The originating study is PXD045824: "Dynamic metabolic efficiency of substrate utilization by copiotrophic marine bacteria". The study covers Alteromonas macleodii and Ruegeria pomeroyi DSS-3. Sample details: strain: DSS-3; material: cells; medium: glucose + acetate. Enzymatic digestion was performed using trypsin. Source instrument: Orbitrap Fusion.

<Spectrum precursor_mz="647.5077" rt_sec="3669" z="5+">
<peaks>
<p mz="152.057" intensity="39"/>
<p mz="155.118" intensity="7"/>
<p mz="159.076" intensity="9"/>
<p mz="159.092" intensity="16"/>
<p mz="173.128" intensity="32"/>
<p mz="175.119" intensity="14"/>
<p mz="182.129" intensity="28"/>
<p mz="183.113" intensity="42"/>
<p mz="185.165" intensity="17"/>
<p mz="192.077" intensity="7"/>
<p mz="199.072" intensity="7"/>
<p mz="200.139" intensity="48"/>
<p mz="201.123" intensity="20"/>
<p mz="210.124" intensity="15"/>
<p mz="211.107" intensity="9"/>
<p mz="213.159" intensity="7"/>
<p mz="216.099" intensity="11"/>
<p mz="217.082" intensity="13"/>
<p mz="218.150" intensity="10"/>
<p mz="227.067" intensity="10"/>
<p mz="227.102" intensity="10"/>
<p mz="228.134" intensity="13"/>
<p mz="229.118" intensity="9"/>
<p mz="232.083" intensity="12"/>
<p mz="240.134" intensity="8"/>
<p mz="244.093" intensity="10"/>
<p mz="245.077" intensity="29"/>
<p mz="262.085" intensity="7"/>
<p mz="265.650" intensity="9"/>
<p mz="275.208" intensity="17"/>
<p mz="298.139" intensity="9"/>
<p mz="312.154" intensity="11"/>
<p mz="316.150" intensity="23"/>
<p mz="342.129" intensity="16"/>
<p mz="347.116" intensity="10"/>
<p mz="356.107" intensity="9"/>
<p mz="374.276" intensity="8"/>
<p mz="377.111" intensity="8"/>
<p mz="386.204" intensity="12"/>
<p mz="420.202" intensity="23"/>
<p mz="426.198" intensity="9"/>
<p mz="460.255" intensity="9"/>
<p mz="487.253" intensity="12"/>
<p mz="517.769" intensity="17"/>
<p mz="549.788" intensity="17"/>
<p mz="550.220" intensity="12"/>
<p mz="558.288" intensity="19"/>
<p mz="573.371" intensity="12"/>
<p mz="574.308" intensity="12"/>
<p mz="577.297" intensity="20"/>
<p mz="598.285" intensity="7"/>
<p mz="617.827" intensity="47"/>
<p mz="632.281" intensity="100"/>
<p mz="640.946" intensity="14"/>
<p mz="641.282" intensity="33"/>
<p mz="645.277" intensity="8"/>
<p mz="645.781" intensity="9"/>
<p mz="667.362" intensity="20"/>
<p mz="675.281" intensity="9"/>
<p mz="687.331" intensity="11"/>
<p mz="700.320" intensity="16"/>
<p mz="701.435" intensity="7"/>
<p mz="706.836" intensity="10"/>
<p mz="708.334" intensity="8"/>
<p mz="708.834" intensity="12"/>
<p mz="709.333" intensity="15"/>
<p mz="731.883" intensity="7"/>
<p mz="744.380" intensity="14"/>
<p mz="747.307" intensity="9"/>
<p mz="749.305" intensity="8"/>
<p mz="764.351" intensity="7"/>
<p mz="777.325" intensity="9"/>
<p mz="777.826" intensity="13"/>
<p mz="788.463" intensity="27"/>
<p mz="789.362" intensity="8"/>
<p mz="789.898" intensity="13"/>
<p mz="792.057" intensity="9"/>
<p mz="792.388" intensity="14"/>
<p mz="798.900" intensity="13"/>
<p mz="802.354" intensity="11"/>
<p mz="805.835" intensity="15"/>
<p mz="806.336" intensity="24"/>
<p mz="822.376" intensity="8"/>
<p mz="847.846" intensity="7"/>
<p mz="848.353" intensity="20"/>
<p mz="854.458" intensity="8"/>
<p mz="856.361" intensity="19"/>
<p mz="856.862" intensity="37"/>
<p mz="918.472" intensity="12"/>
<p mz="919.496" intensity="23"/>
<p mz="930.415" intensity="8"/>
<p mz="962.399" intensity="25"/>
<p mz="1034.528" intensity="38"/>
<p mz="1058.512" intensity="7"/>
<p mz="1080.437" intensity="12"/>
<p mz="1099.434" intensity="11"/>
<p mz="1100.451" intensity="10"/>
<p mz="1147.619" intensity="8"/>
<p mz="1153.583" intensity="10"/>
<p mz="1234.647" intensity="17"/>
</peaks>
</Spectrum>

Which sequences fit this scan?
AAKDTAEDQKPEDQEDEVSLDMSQAQVKK
Match probability: 0.98

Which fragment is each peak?
275.208,y2 +KK
374.276,y3 +V
573.371,y5 +AQ
701.435,y6 +Q
788.463,y7 +S
919.496,y8 +M
460.255,y8²⁺
1034.528,y9 +D
517.769,y9²⁺
1147.619,y10 +L
574.308,y10²⁺
1234.647,y11 +S
617.827,y11²⁺
667.362,y12²⁺ +V
731.883,y13²⁺ +E
386.204,b4
487.253,b5 +T
558.288,b6 +A
687.331,b7 +E
802.354,b8 +D
930.415,b9 +Q
1058.512,b10 +K
700.320,b13²⁺ +PED
764.351,b14²⁺ +Q
298.139,int(EVS-H2O)
316.150,int(EVS)
342.129,int(PED)
Likely also present: QVTGGFSYHNTDPDNMR [z=3] - y1 175.119, b2 228.134, y3 420.202, y5 632.281, y6 747.307, y7 848.353, y8 962.399